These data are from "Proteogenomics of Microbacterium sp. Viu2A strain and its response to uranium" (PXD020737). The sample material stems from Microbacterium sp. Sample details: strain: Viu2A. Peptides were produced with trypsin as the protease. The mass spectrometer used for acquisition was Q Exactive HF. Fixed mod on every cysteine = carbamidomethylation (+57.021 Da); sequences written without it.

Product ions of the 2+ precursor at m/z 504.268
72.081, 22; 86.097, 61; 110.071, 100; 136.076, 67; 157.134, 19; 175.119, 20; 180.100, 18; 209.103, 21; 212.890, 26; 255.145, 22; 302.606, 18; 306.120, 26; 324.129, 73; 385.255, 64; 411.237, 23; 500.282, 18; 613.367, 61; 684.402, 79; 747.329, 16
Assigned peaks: 110.071 imm(H) | 684.402 y6 | 324.129 b3 | 385.255 y3 | 613.367 y5 | 86.097 imm(L/I) | 306.120 b3-H2O | 411.237 y7^2 | 255.145 y2-NH3 | 209.103 int HA | 175.119 y1 | 500.282 y4
Hits:
  ADHAIDLPR - very high
Modifications: none
Theoretical neutral mass: 1006.5196 Da
Bond coverage: 6 of 8
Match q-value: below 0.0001
Neutral mass: 1006.521 Da
Order not shown by the fragments: A1-D2, L7-P8